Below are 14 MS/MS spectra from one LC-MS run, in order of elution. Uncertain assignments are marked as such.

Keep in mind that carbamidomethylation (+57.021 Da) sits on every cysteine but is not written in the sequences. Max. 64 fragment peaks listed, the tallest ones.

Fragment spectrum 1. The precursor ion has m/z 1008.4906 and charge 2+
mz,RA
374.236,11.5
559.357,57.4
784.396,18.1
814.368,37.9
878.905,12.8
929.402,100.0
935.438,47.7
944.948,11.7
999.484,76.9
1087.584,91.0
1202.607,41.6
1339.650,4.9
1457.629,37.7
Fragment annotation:
374.236 y3
559.357 y5
1087.584 y10
1202.607 y11
1339.650 y12
784.396 y14^2
814.368 b7
929.402 b8
1457.629 b13
878.905 b16^2
935.438 b17^2
999.484 parent-H2O^2
Sequence: LGYDEVHN(+0.98)ARGEDGKNIK
Match probability: 0.90
Other possibilities: none close
Precursor mass error: -2.1 ppm; Intensity explained: 98%; Neutral mass: 2014.967 Da

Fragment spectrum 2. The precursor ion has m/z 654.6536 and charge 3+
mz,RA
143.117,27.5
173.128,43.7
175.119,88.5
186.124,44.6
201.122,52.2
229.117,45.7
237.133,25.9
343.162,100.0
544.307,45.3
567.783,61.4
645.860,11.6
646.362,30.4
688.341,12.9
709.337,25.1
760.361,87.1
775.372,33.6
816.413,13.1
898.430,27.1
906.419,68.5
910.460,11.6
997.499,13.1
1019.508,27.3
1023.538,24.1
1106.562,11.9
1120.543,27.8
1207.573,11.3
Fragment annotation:
544.307 y5
775.372 y7
906.419 y8
1019.508 y9
1120.543 y10
1207.573 y11
688.341 y13^2
760.361 y15^2
229.117 b2
343.162 b3
201.122 a2
186.124 int GK
Sequence: LDNVSGPASTLMACPDGKK with an M+1 precursor
Match probability: 0.99
Other possibilities: none close
Intensity explained: 57%; Neutral mass: 1960.939 Da (M+1 peak)

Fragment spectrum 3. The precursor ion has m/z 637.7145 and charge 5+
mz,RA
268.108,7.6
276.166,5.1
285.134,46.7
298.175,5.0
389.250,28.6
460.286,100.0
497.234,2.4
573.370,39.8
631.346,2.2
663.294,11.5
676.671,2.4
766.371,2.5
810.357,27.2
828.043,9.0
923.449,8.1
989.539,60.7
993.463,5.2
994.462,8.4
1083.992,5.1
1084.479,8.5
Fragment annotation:
276.166 y2
389.250 y3
460.286 y4
573.370 y5
993.463 b19^2
828.043 b24^3
298.175 b3-H2O
497.234 int PLGND
Sequence: TTIGFGSPNKQGKEDCHGAPLGNDEIALTR with an M+1 precursor
Match probability: 0.55
Other possibilities: none close
Neutral mass: 3183.536 Da (M+1 peak)

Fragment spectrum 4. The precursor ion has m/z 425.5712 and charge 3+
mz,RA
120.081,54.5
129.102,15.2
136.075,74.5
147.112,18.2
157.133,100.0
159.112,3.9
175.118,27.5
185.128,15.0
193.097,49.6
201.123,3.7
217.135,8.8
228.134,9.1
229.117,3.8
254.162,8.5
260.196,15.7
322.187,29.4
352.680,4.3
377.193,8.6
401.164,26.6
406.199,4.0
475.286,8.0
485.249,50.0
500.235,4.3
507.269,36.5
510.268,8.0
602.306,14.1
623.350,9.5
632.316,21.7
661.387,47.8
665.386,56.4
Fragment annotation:
147.112 y1
260.196 y2
475.286 y4
661.387 y6
229.117 b2
401.164 b4
500.235 b5
129.102 y1-H2O
201.123 a2
Sequence: VEGDVISVQSLK with an M+1 precursor
Match probability: 0.99
Other possibilities: none close
Intensity explained: 19%; Neutral mass: 1273.692 Da (M+1 peak)

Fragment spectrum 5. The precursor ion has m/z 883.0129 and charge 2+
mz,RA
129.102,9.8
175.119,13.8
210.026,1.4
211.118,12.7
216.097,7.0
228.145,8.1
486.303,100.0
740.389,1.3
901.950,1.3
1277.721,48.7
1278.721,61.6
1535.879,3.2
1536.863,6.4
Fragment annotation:
175.119 y1
486.303 y4
1535.879 y15
228.145 b2
1277.721 b13
211.118 b2-NH3
1278.721 b13 isotope
Sequence: ARPLVVIAPSSADPTLR with an M+2 precursor
Match probability: 0.60
Other possibilities: none close
Neutral mass: 1764.011 Da (M+2 peak)

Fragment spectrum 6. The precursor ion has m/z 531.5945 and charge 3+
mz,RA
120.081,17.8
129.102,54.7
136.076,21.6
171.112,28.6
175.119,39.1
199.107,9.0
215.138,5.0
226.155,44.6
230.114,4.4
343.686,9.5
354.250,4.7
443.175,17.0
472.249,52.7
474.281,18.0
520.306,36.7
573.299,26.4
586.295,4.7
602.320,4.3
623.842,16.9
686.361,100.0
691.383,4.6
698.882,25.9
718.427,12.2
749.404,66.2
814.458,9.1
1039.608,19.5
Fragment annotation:
175.119 y1
472.249 y4
573.299 y5
686.361 b6
Sequence: QMEAIINSMTPAER with an M+2 precursor
Match probability: 0.85
Other possibilities: none close
Intensity explained: 33%; Neutral mass: 1591.762 Da (M+2 peak)

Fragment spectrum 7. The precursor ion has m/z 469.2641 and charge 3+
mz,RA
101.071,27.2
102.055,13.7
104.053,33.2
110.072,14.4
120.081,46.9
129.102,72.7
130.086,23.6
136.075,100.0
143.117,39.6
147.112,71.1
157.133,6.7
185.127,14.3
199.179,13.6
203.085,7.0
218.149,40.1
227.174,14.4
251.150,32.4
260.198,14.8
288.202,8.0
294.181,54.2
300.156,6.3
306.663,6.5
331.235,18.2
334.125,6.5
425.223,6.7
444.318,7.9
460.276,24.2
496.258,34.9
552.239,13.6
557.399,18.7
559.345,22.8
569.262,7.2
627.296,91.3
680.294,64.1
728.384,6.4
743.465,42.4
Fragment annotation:
147.112 y1
218.149 y2
331.235 y3
444.318 y4
557.399 y5
743.465 y7
185.127 b2
129.102 y1-H2O
130.086 y1-NH3
157.133 a2
300.156 int GEL
101.071 imm Q
102.055 imm E
136.075 imm Y
Sequence: IAEGYQGELLLAK with an M+1 precursor
Match probability: 0.99
Other possibilities: none close
Intensity explained: 45%; Neutral mass: 1404.770 Da (M+1 peak)

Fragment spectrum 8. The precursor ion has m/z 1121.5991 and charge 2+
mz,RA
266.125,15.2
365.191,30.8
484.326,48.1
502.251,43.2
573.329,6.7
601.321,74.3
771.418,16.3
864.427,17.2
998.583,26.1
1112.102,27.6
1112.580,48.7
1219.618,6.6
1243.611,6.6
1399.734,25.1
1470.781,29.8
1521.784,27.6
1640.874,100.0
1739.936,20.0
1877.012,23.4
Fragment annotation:
484.326 y4
998.583 y9
1399.734 y13
1470.781 y14
1640.874 y16
1739.936 y17
1877.012 y18
266.125 b3
365.191 b4
502.251 b5
601.321 b6
771.418 b8
1243.611 b13
573.329 a6
1112.102 parent-H2O^2
1112.580 parent-NH3^2
Sequence: HGAVHVGIATQGDNGLMVPVLR with an M+1 precursor
Match probability: 0.90
Other possibilities: none close
Intensity explained: 91%; Neutral mass: 2241.184 Da (M+1 peak)

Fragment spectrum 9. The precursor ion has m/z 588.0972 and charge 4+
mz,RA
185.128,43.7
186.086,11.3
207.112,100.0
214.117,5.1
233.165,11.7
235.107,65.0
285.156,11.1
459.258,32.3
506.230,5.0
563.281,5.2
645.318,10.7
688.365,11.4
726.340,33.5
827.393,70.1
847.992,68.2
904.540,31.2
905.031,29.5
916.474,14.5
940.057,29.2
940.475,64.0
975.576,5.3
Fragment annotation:
459.258 y5
645.318 y7
847.992 y16^2
904.540 y17^2
940.057 y18^2
975.576 y19^2
185.128 b2
285.156 int AVN
Sequence: LAVNAAITLERPLLVKGEPGTGK with an M+2 precursor
Match probability: 0.75
Other possibilities: LAVN(+0.98)AAITLERPLLVKGEPGTGK with an M+1 precursor - 0.10; LAVNAAVTLERPLLIKGEPGTGK with an M+2 precursor - 0.05
Neutral mass: 2348.360 Da (M+2 peak)

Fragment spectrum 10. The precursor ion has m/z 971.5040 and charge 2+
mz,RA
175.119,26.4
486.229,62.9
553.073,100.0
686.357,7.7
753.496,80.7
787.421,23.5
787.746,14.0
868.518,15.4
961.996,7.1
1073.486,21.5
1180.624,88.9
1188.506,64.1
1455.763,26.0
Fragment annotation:
175.119 y1
753.496 y7
868.518 y8
1455.763 y15
486.229 b4
1073.486 b11
1188.506 b12
961.996 parent-H2O^2
Sequence: VRDDGSGISADDLPLALAR with an M+1 precursor
Match probability: 0.55
Other possibilities: VRDDGSGIASDDLPLALAR with an M+1 precursor - 0.05
More than one sequence is compatible with the scan.
Neutral mass: 1940.993 Da (M+1 peak)

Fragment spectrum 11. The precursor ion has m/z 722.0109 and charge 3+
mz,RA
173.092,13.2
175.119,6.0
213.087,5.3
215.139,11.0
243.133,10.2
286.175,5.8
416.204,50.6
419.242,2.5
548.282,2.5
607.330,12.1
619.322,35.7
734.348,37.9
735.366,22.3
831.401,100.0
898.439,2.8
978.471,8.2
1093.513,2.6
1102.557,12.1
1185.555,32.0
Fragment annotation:
175.119 y1
419.242 y3
548.282 y4
619.322 y5
734.348 y6
831.401 y7
416.204 y7^2
978.471 y8
243.133 b2
898.439 b7
1185.555 b10
215.139 a2
173.092 int TA
213.087 int PD
Sequence: IENIHQYTADFPDAEMIR with an M+1 precursor
Match probability: 0.99
Other possibilities: none close
Intensity explained: 85%; Neutral mass: 2163.011 Da (M+1 peak)

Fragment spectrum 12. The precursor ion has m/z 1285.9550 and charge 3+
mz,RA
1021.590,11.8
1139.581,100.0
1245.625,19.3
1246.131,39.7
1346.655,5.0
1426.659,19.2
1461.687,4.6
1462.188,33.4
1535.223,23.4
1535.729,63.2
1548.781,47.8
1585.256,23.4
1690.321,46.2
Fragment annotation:
1246.131 y23^2
1346.655 y25^2
1426.659 y26^2
1462.188 y27^2
1535.729 y28^2
1585.256 y29^2
1690.321 y31^2
Sequence: SMAANPIVFACSNPDPEISPELAHATRDDVIMATGR with an M+2 precursor
Match probability: 0.55
Other possibilities: none close
Neutral mass: 3854.843 Da (M+2 peak)

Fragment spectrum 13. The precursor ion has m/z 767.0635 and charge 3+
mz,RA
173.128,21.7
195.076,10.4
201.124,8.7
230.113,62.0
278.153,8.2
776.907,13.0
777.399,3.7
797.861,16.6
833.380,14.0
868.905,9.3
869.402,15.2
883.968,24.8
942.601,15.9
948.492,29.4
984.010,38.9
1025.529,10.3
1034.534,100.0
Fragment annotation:
776.907 y14^2
883.968 y16^2
948.492 y17^2
984.010 y18^2
1034.534 y19^2
230.113 b2
1025.529 b10-H2O
Sequence: TQTAETLANIDRLLEEAGSHK with an M+2 precursor
Match probability: 0.90
Other possibilities: none close
Intensity explained: 69%; Neutral mass: 2298.169 Da (M+2 peak)

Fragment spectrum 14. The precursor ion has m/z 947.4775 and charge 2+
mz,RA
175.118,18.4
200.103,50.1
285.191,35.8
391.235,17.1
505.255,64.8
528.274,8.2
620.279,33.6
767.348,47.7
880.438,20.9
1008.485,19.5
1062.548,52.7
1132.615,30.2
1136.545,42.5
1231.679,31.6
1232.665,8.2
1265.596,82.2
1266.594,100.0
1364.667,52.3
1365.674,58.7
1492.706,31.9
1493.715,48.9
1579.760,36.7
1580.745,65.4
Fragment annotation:
175.118 y1
505.255 y4
620.279 y5
767.348 y6
880.438 y7
1008.485 y8
1136.545 y9
1265.596 y10
1364.667 y11
1492.706 y13
1579.760 y14
200.103 b3
528.274 b7
1266.594 y10 isotope
1365.674 y11 isotope
1493.715 y13 isotope
Sequence: AAGLSGAVEQQLFDAMQR with an M+2 precursor
Match probability: 0.99
Other possibilities: none close
Intensity explained: 75%; Neutral mass: 1892.940 Da (M+2 peak)

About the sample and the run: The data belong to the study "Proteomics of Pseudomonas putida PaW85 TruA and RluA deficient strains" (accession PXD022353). Origin (species): Pseudomonas putida KT2440. Conditions of this sample: strain: PaW85 (KT2440 isogenic); material: whole cells; genotype: wild type; medium: M9 glucose + casamino acids; time: mid-log phase. Proteins were digested with trypsin. MS used: LTQ Orbitrap XL.